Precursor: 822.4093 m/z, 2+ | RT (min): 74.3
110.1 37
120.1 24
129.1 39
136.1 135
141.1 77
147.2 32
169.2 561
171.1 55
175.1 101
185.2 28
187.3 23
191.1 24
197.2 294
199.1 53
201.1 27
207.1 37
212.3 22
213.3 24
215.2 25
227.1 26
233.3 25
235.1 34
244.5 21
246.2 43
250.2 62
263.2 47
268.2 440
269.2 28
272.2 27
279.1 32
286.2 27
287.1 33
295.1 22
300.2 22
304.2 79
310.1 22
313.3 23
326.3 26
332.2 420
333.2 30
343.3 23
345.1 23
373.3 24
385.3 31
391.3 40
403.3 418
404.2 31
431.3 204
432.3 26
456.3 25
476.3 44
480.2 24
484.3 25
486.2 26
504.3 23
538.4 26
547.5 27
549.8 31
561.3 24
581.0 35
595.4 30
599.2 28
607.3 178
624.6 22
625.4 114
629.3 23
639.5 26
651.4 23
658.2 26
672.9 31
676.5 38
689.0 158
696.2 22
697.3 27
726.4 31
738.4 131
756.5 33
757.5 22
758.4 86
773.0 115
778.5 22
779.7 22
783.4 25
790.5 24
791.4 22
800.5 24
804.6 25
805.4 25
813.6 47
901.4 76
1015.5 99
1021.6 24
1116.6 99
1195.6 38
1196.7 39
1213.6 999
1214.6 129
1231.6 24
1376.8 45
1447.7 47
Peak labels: imm. F at 120.1, imm. Y at 136.1, a2 at 169.2, y1 at 175.1, b2 at 197.2, b3-H2O at 250.2, b3 at 268.2, y2-H2O at 286.2, y2-NH3 at 287.1, y2 at 304.2, y3-H2O at 373.3, y3 at 391.3, a4 at 403.3, b4 at 431.3, b4 isotope at 432.3, y4 at 538.4, y5-H2O or y10 2+ at 607.3, y5 at 625.4, y11 2+ at 689.0, b7-NH3 at 726.4, y6 at 738.4, y13 2+ at 773.0, y7 at 901.4, y8 at 1015.5, y9 at 1116.6, y10-H2O at 1195.6, y10-NH3 at 1196.7, y10 at 1213.6, y10 isotope at 1214.6, y11 at 1376.8, y12 at 1447.7
Rank 1: VPAYPTNYLSFSER [99%]
Modifications: none | Calculated monoisotopic mass: 1642.7991 Da | Error: +3.0 ppm | Explained intensity: 66% | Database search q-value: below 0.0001 | Protein: Putative major capsid protein (SPN3US_0075, G5DEG8) | Organism: Salmonella phage

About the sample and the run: Species: Salmonella phage SPN3US. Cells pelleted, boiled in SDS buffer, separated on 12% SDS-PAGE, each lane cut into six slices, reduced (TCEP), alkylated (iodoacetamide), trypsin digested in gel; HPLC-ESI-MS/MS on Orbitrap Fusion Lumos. Conditions of this sample: material: cells; medium: M9CA medium with glucose. Digest: trypsin. Data acquired on Orbitrap Fusion Lumos. Fragment m/z values are accurate only to about 0.5.